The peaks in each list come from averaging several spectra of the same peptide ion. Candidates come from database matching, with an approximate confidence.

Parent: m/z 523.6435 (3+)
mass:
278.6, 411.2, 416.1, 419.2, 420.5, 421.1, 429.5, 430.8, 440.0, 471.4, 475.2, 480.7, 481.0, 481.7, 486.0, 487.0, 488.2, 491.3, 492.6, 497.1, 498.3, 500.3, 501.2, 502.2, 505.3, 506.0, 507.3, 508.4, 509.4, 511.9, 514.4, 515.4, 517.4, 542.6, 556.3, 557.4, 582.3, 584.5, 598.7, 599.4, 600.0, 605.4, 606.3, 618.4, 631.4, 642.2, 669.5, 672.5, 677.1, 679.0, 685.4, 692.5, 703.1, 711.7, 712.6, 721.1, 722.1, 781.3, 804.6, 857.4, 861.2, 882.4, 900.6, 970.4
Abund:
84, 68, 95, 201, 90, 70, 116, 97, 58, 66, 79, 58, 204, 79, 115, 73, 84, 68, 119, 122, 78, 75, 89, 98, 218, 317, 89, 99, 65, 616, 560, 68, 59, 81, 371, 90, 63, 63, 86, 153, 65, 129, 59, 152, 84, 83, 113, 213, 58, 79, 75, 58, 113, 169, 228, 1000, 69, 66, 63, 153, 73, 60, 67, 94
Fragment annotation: y4 (419.2), y5 (556.3), y6 (669.5), y8 (857.4), y8++ (429.5), y9 (970.4), y9++ (486.0), y10++ (542.6), y12++ (672.5), y13++ (721.1), b5 (599.4), b8 (900.6), b9++ (507.3), b5-NH3 (582.3), b13-H2O++ (703.1), y5 iso1 (557.4)
Best candidate: KPFLILSTLHSNAK
Certainty: confident
Mods: none
Formula: C73H121N19O19
Intensity explained: 35%
Taxon: Schizosaccharomyces pombe
Stretches of unproven order: F3-L4, S7-T8, S11-K14

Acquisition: This one is from Schizosaccharomyces pombe. Dissociation method: CID. Fragment masses are of low resolution, good to about 0.5 m/z.